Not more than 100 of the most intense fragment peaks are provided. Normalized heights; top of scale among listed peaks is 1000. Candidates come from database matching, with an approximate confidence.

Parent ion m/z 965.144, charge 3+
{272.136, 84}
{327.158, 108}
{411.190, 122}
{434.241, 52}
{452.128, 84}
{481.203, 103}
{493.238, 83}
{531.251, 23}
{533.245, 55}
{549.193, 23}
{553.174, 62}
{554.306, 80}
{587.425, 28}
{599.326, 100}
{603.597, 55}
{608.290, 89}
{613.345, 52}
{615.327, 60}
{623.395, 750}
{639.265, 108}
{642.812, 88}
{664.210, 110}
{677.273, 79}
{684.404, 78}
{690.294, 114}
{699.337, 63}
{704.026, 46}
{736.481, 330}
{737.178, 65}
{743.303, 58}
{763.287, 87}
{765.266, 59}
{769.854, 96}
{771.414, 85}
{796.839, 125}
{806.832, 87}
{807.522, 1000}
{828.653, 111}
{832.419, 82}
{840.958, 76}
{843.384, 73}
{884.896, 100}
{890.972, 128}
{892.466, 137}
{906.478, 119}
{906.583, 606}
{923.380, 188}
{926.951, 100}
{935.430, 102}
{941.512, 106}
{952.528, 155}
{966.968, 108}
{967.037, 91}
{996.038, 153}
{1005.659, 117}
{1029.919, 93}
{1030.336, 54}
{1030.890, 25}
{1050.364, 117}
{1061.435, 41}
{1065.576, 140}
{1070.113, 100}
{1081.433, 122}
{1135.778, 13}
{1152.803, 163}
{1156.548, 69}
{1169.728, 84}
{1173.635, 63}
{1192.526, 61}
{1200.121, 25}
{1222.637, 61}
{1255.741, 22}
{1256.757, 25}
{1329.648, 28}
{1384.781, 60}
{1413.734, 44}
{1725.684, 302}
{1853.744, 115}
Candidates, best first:
#1 SSC[Carbamidomethyl]DVTDKWLEGMESYVVAIVIVHR: 99%
Elemental formula: C127H201N33O40S2 | Calculated monoisotopic mass: 2892.4150 Da | Observed mass: 2892.410 Da
Annotated peaks:
y7: 807.522
y5: 623.395
y8: 906.583
y6: 736.481
b15: 1725.684
y9: 1005.659
b10: 1192.526
y21^2: 1222.637
y12: 1384.781
b7: 765.266
b9-H2O: 1061.435
TDKW internal: 531.251
b5: 549.193
y11: 1255.741

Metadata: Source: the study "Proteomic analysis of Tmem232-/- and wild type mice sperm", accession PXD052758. The sample was sourced from Mus musculus. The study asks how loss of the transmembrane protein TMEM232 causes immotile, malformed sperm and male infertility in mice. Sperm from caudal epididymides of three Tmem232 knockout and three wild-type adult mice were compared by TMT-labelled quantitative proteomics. Conditions of this sample: material: sperm from caudal epididymis; time: 8 weeks old; multiplexed genotypes: Tmem232 knockout and wild type. Protease: trypsin. Which instrument? timsTOF Pro. The software merged each recognised isotope cluster into one peak at charge 1.